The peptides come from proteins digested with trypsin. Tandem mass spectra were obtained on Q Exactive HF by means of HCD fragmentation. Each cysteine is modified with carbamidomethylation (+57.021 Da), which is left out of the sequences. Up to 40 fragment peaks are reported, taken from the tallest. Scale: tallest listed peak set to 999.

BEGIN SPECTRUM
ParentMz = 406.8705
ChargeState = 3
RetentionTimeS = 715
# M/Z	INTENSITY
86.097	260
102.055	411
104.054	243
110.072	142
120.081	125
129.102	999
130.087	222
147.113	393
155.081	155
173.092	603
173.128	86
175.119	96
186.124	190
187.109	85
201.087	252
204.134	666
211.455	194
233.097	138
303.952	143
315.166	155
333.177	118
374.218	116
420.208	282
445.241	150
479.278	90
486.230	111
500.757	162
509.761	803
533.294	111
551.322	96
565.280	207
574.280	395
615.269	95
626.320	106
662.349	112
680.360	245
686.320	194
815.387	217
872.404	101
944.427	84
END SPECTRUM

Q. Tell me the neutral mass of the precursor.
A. (m/z − 1.00728) × 3 = 1217.590 Da.

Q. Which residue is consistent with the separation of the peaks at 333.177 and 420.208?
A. They sit 87.031 apart, and that matches serine (S) (residue mass 87.032).

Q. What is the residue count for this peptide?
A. Residues: 11.

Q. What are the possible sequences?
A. {"AEERAELSEGK": "99%"}

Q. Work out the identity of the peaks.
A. 147.113 = y1, 204.134 = y2, 333.177 = y3, 420.208 = y4, 533.294 = y5, 445.241 = y8++, 509.761 = y9++, 574.280 = y10++, 201.087 = b2, 486.230 = b4, 129.102 = y1-H2O, 130.087 = y1-NH3, 186.124 = y2-H2O, 187.109 = y2-NH3, 315.166 = y3-H2O, 500.757 = y9-H2O++, 565.280 = y10-H2O++, 173.092 = a2, 86.097 = imm. L/I, 102.055 = imm. E